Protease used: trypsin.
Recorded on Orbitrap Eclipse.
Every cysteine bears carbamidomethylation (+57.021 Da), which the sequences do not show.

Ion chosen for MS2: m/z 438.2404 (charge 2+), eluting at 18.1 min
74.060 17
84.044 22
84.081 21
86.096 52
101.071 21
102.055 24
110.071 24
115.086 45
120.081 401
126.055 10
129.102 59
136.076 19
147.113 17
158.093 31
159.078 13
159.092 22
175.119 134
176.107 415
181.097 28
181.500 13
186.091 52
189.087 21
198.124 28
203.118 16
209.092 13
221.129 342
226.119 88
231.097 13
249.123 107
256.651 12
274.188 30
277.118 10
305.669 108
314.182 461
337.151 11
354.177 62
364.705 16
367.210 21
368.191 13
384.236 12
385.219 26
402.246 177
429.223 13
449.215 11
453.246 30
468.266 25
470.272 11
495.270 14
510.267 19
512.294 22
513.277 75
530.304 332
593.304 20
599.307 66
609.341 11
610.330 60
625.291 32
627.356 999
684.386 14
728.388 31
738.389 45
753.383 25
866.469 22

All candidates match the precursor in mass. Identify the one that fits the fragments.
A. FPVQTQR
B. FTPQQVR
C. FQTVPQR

Best fit: B

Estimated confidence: firm, 99%
Annotation: 175.12 is y(1) | 274.19 is y(2) | 402.25 is y(3) | 530.30 is y(4) | 627.36 is y(5) | 314.18 is y(5)++ | 364.71 is y(6)++ | 249.12 is b(2) | 158.09 is y(1)-NH3 | 384.24 is y(3)-H2O | 385.22 is y(3)-NH3 | 512.29 is y(4)-H2O | 513.28 is y(4)-NH3 | 610.33 is y(5)-NH3 | 305.67 is y(5)-NH3++ | 221.13 is a(2) | 198.12 is internal PQ-CO | 226.12 is internal PQ | 354.18 is internal PQQ | 453.25 is internal PQQV | 74.06 is imm(T) | 84.04 is imm(Q-NH3) | 101.07 is imm(Q) | 120.08 is imm(F)